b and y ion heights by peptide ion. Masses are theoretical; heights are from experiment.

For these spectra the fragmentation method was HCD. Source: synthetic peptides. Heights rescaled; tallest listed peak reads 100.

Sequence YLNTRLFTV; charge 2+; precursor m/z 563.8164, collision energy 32
- 118.0863 [6] (y(1)+)
- 219.1339 [17] (y(2)+)
- 277.1547 [11] (b(2)+)
- 324.6768 [2] (b(5)++)
- 391.1976 [2] (b(3)+)
- 635.3875 [4] (y(5)+)
- 648.3464 [9] (b(5)+)
- 736.4352 [14] (y(6)+)
- 761.4304 [9] (b(6)+)
- 850.4781 [100] (y(7)+)
- 908.4988 [18] (b(7)+)
- 963.5622 [19] (y(8)+)
- 1009.5466 [5] (b(8)+)

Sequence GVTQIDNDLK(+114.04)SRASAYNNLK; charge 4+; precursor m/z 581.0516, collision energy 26
- 147.1128 [7] (y(1)+)
- 157.0972 [26] (b(2)+)
- 258.1448 [8] (b(3)+)
- 260.1969 [2] (y(2)+)
- 386.2034 [3] (b(4)+)
- 455.9126 [4] (y(11)+++)
- 488.2827 [3] (y(4)+)
- 493.6073 [9] (y(12)+++)
- 518.7803 [3] (y(9)++)
- 531.9496 [3] (y(13)+++)
- 562.2964 [39] (y(10)++)
- 569.9639 [10] (y(14)+++)
- 608.3063 [18] (y(15)+++)
- 646.0009 [40] (y(16)+++)
- 651.3461 [4] (y(5)+)
- 683.3653 [82] (y(11)++)
- 688.6871 [13] (y(17)+++)
- 722.3832 [100] (y(6)+)
- 739.9073 [21] (y(12)++)
- 797.4208 [11] (y(13)++)
- 809.4152 [3] (y(7)+)
- 843.3843 [2] (b(8)+)
- 854.4423 [16] (y(14)++)
- 880.4523 [3] (y(8)+)
- 911.9557 [45] (y(15)++)
- 968.4978 [59] (y(16)++)

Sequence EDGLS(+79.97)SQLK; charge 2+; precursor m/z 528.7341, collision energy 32
- 147.1128 [100] (y(1)+)
- 245.0768 [26] (b(2)+)
- 260.1969 [52] (y(2)+)
- 302.0983 [13] (b(3)+)
- 378.1886 [6] (y(6)++)
- 388.2554 [10] (y(3)+)
- 475.2875 [32] (y(4)+)
- 642.2858 [40] (y(5)+)
- 812.3914 [16] (y(7)+)
- 927.4183 [5] (y(8)+)

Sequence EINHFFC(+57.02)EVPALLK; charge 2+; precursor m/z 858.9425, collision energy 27
- 147.1128 [36] (y(1)+)
- 260.1969 [46] (y(2)+)
- 373.2809 [20] (y(3)+)
- 494.2358 [36] (b(4)+)
- 539.2266 [9] (b(8)++)
- 541.3708 [94] (y(5)+)
- 588.7607 [10] (b(9)++)
- 637.2872 [9] (b(10)++)
- 640.4392 [17] (y(6)+)
- 641.3042 [33] (b(5)+)
- 672.8057 [17] (b(11)++)
- 680.8577 [56] (y(11)++)
- 729.3477 [16] (b(12)++)
- 737.8792 [49] (y(12)++)
- 769.4818 [10] (y(7)+)
- 788.3726 [22] (b(6)+)
- 794.4213 [12] (y(13)++)
- 929.5125 [24] (y(8)+)
- 948.4033 [8] (b(7)+)
- 1076.5809 [75] (y(9)+)
- 1176.5143 [100] (b(9)+)
- 1223.6493 [62] (y(10)+)
- 1344.6041 [24] (b(11)+)
- 1360.7083 [15] (y(11)+)
- 1457.6882 [24] (b(12)+)
- 1570.7722 [13] (b(13)+)

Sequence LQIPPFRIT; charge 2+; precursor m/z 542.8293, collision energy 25
- 242.1499 [78] (b(2)+)
- 355.2340 [25] (b(3)+)
- 365.7159 [32] (y(6)++)
- 422.2580 [6] (y(7)++)
- 633.3719 [6] (y(5)+)
- 730.4246 [100] (y(6)+)
- 843.5087 [24] (y(7)+)

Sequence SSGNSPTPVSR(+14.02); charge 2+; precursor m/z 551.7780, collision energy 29
- 175.0713 [9] (b(2)+)
- 189.1346 [2] (y(1)+)
- 232.0928 [1] (b(3)+)
- 276.1666 [4] (y(2)+)
- 335.6978 [10] (y(6)++)
- 346.1357 [9] (b(4)+)
- 379.2138 [3] (y(7)++)
- 433.1678 [14] (b(5)+)
- 472.2878 [27] (y(4)+)
- 508.2620 [1] (y(10)++)
- 573.3355 [7] (y(5)+)
- 631.2682 [1] (b(7)+)
- 670.3882 [100] (y(6)+)
- 757.4203 [27] (y(7)+)
- 871.4632 [6] (y(8)+)
- 928.4847 [9] (y(9)+)

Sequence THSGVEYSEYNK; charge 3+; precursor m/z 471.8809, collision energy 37
- 147.1128 [20] (y(1)+)
- 239.1139 [100] (b(2)+)
- 261.1557 [61] (y(2)+)
- 326.1459 [23] (b(3)+)
- 383.1674 [46] (b(4)+)
- 424.2191 [55] (y(3)+)
- 482.2358 [65] (b(5)+)
- 553.2617 [22] (y(4)+)
- 611.2784 [47] (b(6)+)
- 640.2937 [56] (y(5)+)
- 774.3417 [4] (b(7)+)
- 803.3570 [12] (y(6)+)

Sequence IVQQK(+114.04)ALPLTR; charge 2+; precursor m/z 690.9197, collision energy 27
- 175.1190 [7] (y(1)+)
- 213.1598 [10] (b(2)+)
- 276.1666 [4] (y(2)+)
- 341.2183 [12] (b(3)+)
- 389.2507 [4] (y(3)+)
- 469.2769 [8] (b(4)+)
- 486.3035 [100] (y(4)+)
- 520.8142 [8] (y(8)++)
- 584.8435 [36] (y(9)++)
- 599.3875 [26] (y(5)+)
- 634.3777 [22] (y(10)++)
- 670.4246 [46] (y(6)+)
- 711.4148 [11] (b(5)+)
- 782.4519 [12] (b(6)+)
- 895.5359 [32] (b(7)+)
- 912.5625 [29] (y(7)+)
- 1040.6211 [34] (y(8)+)
- 1168.6797 [25] (y(9)+)
- 1206.7205 [3] (b(10)+)